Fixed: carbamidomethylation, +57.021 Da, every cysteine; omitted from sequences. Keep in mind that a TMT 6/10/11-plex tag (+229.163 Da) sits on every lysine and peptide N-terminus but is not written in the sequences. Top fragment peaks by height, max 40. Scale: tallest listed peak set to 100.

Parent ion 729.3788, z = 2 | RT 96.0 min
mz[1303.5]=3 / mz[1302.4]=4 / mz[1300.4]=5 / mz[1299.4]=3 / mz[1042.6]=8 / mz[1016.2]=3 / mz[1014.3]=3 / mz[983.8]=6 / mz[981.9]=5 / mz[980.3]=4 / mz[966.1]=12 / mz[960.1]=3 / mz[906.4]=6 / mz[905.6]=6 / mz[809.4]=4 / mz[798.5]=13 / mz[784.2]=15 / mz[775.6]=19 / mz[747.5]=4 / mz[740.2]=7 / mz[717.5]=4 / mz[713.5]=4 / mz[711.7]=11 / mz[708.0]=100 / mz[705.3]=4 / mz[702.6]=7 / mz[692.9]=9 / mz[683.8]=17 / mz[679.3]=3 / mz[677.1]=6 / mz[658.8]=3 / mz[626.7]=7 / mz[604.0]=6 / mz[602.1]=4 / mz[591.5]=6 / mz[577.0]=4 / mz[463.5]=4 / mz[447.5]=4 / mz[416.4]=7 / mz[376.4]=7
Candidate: ADMLDFCK [0.98]
Modifications: only the fixed ones
Molecular formula: C58[13C]8H106N12[15N]2O18S2
Theoretical neutral mass: 1456.7460 Da
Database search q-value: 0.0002
Protein match: Ferry endosomal RAB5 effector complex subunit 3 (FERRY3, Q9NQ89)
Protein positions: 293-300
Order not fixed by the main ion series: A1-D2, M3-L4, F6-C7
Peak assignments:
- y1, 376.4
- b2, 416.4
- y3, 683.8
- a5, 747.5
- b5, 775.6
- y4, 798.5
- y6, 1042.6

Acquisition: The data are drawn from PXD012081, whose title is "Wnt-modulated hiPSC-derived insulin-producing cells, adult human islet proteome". The specimen is from Homo sapiens. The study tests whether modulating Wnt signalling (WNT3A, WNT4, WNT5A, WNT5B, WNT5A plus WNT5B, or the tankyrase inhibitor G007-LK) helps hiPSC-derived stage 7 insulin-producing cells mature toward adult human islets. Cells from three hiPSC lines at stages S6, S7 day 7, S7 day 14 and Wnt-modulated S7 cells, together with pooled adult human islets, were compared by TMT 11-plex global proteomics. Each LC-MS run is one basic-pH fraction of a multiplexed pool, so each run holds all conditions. Conditions of this sample: run type: fraction series; material: hiPSC-derived pancreatic endocrine cells and adult pancreatic islets (mixed in TMT pool); extract: basic pH reversed-phase peptide fraction. Digestion: trypsin. Tandem mass spectra were obtained on Orbitrap Fusion by means of CID fragmentation. Fragments were measured at unit resolution, so match them within 0.5 m/z.